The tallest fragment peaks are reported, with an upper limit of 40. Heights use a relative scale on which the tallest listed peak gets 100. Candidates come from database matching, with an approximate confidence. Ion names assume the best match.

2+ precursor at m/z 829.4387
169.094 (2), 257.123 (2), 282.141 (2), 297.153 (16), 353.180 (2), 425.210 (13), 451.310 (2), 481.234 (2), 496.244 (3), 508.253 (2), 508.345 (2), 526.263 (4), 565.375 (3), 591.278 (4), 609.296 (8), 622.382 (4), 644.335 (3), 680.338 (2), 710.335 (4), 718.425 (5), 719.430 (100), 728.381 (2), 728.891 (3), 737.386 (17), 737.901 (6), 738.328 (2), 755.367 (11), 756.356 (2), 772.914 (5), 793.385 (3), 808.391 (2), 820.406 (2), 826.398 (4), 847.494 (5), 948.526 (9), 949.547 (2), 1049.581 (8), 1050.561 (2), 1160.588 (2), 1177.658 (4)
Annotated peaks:
169.094: int(AP)
257.123: int(QQ)
282.141: b3
297.153: int(PAQ)
353.180: b4
425.210: int(PAQQ)
451.310: y1
481.234: b5
508.345: y2
591.278: b6-18
609.296: b6
622.382: y4
644.335: y10-18(2+)
710.335: b7
719.430: y5
728.381: y12-18(2+)
728.891: y12-17(2+)
737.386: y12(2+)
772.914: y13(2+)
793.385: b8-18
847.494: y6
948.526: y7
1049.581: y8
1177.658: y9
Peptide: [Acetyl]-AAPAQQTTQPGGGK[TMTpro], almost certain
Intensity explained: 81% | Protein match: THUMP domain-containing protein 1 (THUMPD1, Q9NXG2) | Measured neutral mass: 1656.863 Da | Residues whose order the peaks leave open: none

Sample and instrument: The study covers Homo sapiens and Bos taurus. Proteolytic enzyme: trypsin. The mass spectrometer used was Orbitrap Ascend, with HCD as the fragmentation method.